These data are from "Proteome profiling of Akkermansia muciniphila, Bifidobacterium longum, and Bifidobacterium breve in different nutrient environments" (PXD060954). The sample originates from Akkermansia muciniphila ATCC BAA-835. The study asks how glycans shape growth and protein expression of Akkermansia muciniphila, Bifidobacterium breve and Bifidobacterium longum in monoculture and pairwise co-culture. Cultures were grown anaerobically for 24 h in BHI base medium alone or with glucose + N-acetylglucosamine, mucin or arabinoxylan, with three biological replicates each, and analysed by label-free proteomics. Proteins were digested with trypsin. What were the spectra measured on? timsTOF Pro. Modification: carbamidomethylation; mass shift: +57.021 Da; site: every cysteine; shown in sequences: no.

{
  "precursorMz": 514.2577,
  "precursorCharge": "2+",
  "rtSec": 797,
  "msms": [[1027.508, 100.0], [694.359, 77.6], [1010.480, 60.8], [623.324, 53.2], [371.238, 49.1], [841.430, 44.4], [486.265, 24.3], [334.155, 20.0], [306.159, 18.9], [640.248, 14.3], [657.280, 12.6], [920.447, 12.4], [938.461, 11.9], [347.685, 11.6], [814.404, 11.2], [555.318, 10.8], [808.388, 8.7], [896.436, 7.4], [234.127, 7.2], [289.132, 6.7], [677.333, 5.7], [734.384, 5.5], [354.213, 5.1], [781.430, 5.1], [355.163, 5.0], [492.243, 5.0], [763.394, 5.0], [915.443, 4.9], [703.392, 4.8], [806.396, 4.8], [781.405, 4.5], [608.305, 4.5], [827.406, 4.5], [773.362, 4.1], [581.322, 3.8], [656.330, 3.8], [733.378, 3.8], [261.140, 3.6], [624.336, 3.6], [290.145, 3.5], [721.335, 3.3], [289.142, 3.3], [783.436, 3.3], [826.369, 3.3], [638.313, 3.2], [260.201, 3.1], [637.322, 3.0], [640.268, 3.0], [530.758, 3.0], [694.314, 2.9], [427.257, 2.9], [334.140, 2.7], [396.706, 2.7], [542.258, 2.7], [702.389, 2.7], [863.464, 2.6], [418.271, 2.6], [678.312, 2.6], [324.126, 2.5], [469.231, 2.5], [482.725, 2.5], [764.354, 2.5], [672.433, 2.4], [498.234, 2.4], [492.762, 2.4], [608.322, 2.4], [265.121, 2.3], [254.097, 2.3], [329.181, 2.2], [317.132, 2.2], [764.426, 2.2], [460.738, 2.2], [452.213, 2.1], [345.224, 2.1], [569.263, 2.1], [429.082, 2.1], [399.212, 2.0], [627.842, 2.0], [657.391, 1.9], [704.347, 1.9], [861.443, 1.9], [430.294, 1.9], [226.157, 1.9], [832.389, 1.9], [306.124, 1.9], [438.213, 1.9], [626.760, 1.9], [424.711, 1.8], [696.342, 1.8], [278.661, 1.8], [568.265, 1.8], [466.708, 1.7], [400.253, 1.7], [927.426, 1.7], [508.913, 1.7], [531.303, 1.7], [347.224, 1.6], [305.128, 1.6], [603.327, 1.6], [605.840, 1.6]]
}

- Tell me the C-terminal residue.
  The residue is arginine (R).

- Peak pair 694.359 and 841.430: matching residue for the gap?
  Difference 147.071, in line with phenylalanine (F) (residue mass 147.068).

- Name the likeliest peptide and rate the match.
  WFAHDPVR
Reliability: firm
Runners-up: -

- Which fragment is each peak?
  306.159 (a2), 334.155 (b2), 347.685 (y6 2+), 354.213 (y3-NH3), 371.238 (y3), 486.265 (y4), 542.258 (b4), 623.324 (y5), 657.280 (b5), 677.333 (y6-NH3), 694.359 (y6), 841.430 (y7), 1027.508 (p)

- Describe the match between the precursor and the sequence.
  That is an error of -2.6 ppm, since the calculated m/z is 514.2591.

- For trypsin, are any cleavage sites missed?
  Missed sites: 0.

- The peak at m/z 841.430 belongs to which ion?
  That peak, m/z 841.430, is y7: the last 7 residues (FAHDPVR), charge 1+.